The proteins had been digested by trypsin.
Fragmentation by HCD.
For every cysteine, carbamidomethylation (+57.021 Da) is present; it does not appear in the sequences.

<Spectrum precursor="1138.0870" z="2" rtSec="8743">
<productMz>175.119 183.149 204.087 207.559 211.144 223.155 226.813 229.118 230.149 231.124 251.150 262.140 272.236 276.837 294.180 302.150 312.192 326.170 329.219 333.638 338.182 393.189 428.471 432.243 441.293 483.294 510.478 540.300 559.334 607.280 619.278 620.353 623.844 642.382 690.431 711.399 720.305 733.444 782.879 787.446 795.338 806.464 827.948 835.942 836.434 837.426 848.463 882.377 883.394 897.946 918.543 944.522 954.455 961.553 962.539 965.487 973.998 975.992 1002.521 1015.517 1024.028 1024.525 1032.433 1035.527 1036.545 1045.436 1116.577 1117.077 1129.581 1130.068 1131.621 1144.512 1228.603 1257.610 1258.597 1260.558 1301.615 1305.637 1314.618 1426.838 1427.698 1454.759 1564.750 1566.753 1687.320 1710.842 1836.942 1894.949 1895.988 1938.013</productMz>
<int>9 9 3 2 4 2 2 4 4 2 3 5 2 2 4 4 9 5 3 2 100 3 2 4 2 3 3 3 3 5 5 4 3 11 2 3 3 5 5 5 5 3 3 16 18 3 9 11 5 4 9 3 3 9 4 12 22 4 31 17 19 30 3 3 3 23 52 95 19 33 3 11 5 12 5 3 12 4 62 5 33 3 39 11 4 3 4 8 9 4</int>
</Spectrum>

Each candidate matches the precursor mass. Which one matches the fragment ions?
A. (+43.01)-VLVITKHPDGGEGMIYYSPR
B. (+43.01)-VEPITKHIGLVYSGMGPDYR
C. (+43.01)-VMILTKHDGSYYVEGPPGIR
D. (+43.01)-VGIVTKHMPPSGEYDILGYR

(B)

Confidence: 90%
Next best: VEPITK(+43.01)HIGLVYSGMGPDYR (prob. 5%)
Interpreted peaks under the best match: 338.18 = y2, 1314.62 = y12, 1564.75 = y14, 1427.70 = y13, 1002.52 = y18++, 1045.44 = y9, 1129.58 = precursor-NH3++, 1257.61 = y11, 1144.51 = y10, 882.38 = y8, 961.55 = b8, 183.15 = int. PI-CO, 312.19 = int. PIT, 175.12 = y1, 848.46 = b7, 782.88 = y14++, 795.34 = y7, 607.28 = y5, 294.18 = int. PIT-H2O, 230.15 = int. TK, 211.14 = int. PI, 1938.01 = b18, 944.52 = b8-NH3, 251.15 = int. HI, 720.31 = y6-H2O, 711.40 = b6, 690.43 = int. PITKHI, 223.16 = int. HI-CO